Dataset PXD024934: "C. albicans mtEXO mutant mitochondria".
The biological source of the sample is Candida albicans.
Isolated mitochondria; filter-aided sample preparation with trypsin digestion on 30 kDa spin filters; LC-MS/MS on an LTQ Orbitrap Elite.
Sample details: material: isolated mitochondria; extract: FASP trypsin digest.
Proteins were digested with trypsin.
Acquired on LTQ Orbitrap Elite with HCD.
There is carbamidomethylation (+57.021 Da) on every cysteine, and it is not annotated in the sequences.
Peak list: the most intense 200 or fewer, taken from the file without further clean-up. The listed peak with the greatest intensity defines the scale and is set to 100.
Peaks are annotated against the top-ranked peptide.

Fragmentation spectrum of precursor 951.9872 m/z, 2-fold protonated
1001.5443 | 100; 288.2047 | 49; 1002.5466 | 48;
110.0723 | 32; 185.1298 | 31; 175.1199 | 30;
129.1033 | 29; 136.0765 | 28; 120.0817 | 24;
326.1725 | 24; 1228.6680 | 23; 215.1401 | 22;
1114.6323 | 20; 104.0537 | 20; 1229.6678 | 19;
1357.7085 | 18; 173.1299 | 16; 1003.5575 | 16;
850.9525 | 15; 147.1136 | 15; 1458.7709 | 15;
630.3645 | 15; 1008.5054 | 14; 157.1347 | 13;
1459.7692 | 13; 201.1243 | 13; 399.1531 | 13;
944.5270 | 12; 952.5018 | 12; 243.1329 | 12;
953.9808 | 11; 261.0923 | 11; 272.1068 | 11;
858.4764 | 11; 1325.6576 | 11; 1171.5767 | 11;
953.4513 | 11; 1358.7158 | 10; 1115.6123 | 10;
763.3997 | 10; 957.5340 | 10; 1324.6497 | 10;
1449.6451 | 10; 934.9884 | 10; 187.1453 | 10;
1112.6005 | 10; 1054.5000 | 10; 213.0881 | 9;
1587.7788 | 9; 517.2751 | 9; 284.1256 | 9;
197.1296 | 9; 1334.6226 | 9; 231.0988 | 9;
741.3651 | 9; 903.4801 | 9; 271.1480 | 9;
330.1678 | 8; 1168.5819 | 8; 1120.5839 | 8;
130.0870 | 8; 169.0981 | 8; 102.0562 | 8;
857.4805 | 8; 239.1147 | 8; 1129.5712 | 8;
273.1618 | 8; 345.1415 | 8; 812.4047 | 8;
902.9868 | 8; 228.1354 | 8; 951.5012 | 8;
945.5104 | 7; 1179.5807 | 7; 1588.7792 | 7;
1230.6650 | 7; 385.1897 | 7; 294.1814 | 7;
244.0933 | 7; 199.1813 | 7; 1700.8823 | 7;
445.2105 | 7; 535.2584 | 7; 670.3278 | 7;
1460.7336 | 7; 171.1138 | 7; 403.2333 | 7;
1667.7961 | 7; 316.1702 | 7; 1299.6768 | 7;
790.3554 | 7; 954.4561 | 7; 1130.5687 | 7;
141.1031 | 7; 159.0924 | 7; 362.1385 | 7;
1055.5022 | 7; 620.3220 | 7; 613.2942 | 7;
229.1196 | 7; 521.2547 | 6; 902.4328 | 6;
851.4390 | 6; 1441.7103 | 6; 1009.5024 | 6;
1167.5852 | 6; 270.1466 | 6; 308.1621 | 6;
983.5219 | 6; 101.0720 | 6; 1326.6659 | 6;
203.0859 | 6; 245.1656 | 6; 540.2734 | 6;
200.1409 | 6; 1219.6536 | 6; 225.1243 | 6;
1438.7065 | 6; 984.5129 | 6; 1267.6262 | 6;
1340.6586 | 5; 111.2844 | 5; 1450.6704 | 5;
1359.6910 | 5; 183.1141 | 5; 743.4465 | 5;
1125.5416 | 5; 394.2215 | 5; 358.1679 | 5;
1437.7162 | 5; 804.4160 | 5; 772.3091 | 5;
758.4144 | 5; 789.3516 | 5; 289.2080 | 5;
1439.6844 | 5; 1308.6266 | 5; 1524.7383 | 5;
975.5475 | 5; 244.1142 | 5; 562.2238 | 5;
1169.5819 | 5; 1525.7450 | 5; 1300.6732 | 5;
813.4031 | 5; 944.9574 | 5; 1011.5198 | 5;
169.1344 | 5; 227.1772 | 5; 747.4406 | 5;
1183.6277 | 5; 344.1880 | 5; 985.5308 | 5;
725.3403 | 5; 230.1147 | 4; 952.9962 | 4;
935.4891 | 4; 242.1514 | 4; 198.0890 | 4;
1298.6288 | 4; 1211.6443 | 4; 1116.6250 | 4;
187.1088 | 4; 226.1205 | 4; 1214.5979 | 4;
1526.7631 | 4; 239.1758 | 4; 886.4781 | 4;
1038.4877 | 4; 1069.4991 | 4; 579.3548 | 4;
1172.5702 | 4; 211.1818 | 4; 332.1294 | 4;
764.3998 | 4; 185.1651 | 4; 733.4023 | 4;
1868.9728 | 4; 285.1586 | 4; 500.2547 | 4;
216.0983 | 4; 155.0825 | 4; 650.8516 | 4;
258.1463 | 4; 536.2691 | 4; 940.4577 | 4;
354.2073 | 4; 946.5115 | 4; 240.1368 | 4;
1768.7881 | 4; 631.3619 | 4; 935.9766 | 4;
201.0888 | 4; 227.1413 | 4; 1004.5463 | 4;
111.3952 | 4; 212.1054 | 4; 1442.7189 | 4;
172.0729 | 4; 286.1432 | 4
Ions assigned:
imm(E) 102.06
imm(M) 104.05
a2 157.13
y1 175.12
b2 185.13
int IGS-H2O 240.14
int IGS 258.15
int NIG 285.16
y2 288.20
y2 iso1 289.21
b3 316.17
int AME 332.13
int TEN 345.14
int MET 362.14
y3 403.23
b4 445.21
y4-NH3 500.25
y4 517.28
y5 630.36
y5 iso1 631.36
y6 743.45
b7-NH3 772.31
b7 789.35
y7 857.48
b8 902.43
y8 944.53
y9-H2O 983.52
y9-NH3 984.51
y9 1001.54
y9 iso1 1002.55
y9 iso2 1003.56
y10 1114.63
y11-NH3 1211.64
y11 1228.67
y11 iso1 1229.67
y11 iso2 1230.67
y12 1357.71
y12 iso1 1358.72
y13 1458.77
y13 iso1 1459.77
y14 1587.78
y14 iso1 1588.78
Likeliest peptide: IAMETENIGSNILNDLR
Assignment confidence: 99%
Modifications: none | Monoisotopic mass: 1901.9517 Da | Precursor error: +4.3 ppm | Intensity explained: 34% | Bonds covered: 15 of 16 | Precursor neutral mass: 1901.960 Da | Residues the ladder does not order: I1-A2